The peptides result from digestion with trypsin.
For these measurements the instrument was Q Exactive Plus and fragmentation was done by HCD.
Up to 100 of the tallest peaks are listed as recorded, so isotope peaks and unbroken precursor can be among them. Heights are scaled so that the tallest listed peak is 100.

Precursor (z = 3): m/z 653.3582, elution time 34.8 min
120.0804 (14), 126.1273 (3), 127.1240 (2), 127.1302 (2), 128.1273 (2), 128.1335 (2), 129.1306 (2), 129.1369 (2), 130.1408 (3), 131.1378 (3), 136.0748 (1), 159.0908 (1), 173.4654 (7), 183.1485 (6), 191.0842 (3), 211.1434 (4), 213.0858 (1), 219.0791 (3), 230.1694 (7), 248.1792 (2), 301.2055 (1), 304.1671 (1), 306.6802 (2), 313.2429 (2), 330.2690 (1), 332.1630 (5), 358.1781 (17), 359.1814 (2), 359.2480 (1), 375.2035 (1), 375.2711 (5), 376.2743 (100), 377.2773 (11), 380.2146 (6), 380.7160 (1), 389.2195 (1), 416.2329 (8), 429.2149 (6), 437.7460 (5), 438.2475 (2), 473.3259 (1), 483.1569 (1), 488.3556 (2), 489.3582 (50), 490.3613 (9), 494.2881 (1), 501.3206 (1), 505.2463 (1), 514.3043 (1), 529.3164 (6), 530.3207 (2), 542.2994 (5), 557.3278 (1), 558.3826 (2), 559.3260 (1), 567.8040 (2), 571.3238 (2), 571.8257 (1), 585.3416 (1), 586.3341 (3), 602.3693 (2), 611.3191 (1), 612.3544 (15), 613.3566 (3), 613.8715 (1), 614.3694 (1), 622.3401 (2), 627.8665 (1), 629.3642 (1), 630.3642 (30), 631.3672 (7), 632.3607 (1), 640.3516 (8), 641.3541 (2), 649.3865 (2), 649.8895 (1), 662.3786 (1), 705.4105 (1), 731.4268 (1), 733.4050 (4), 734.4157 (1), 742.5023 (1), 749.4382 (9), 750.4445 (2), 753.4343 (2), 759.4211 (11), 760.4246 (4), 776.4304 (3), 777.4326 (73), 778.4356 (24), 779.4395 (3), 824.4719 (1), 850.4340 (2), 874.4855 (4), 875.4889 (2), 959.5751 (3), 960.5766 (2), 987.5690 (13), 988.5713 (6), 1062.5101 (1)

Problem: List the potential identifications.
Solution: (tmt)-ADITFPIM(ox)ALC(triox)LK(tmt)
Match confidence: fairly high
Alternatives: -

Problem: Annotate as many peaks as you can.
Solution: 376.2743 [y1 +K(tmt)], 489.3582 [y2 +L], 640.3516 [y3 +C(triox)], 753.4343 [y4 +L], 824.4719 [y5 +A], 301.2055 [b1 +(tmt)-A], 416.2329 [b2 +D], 529.3164 [b3 +I], 630.3642 [b4 +T], 777.4326 [b5 +F], 874.4855 [b6 +P], 987.5690 [b7 +I], 359.2480 [y1-NH3], 622.3401 [y3-H2O], 612.3544 [b4-H2O], 759.4211 [b5-H2O], 501.3206 [a3], 602.3693 [a4], 749.4382 [a5], 959.5751 [a7], 183.1485 [internal PI-CO], 191.0842 [internal M(ox)A-CO], 211.1434 [internal PI], 219.0791 [internal M(ox)A], 332.1630 [internal IM(ox)A], 358.1781 [internal PIM(ox)], 429.2149 [internal PIM(ox)A], 483.1569 [internal M(ox)ALC(triox)], 505.2463 [internal FPIM(ox)], 542.2994 [internal PIM(ox)AL], 120.0804 [imm. F], 230.1694 [tag ion], 126.1273 [reporter], 127.1240 [reporter], 127.1302 [reporter], 128.1273 [reporter], 128.1335 [reporter], 129.1306 [reporter], 129.1369 [reporter], 130.1408 [reporter], 131.1378 [reporter], 359.1814 [internal PIM(ox) isotope], 377.2773 [y1 isotope], 490.3613 [y2 isotope], 530.3207 [b3 isotope], 613.3566 [b4-H2O isotope], 631.3672 [b4 isotope], 641.3541 [y3 isotope], 750.4445 [a5 isotope], 760.4246 [b5-H2O isotope], 778.4356 [b5 isotope], 779.4395 [b5 2nd isotope], 875.4889 [b6 isotope], 960.5766 [a7 isotope], 988.5713 [b7 isotope]

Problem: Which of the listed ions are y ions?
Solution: y1, y2, y3, y4 and y5.

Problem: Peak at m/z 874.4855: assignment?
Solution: m/z 874.4855 corresponds to b6, i.e. the first 6 residues (ADITFP), charge 1+.

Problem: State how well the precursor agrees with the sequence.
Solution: The m/z should be 653.3629 in theory, so the error is -7.3 ppm.